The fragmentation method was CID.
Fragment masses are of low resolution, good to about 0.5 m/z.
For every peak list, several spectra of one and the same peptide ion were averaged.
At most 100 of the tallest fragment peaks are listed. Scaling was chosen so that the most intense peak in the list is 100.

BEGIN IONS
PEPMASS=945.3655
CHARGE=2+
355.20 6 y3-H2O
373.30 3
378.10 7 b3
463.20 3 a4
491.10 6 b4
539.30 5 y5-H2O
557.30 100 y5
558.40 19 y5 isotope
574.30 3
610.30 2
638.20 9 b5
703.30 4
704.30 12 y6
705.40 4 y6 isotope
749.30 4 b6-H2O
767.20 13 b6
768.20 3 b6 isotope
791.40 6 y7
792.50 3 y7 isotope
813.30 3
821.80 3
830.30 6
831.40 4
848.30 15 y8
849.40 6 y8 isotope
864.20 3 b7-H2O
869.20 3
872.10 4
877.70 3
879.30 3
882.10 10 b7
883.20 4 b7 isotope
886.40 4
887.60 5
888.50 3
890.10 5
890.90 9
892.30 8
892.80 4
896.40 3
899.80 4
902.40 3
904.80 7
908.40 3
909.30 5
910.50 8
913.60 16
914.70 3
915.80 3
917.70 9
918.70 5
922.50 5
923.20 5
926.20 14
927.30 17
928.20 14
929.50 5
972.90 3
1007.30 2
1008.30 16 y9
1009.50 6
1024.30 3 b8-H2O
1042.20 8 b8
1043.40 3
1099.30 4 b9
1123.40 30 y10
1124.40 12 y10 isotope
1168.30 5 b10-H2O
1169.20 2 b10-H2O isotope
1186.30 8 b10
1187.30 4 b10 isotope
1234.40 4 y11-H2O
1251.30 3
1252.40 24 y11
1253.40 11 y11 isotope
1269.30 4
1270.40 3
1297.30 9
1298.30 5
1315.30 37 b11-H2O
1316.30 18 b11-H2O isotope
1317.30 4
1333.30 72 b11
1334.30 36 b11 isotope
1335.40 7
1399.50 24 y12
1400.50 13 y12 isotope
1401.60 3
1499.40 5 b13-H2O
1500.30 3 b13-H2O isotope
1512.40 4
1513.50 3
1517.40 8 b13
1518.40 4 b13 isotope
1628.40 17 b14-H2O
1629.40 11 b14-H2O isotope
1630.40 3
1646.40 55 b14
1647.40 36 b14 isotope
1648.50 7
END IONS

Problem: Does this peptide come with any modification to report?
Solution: Yes. Modification list: oxidation on M3, carbamidomethylation on C8 and oxidation on M11.

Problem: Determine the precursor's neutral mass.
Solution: The value is 1888.716 Da, the product of (m/z − 1.00728) and 2.

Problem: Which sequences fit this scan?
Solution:
1) DDM(ox)IFEDC(cam)GSM(ox)PSEPK [0.99]

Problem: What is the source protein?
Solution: Sodium/potassium-transporting ATPase subunit beta-1 (Atp1b1, P07340), residues 119 to 134.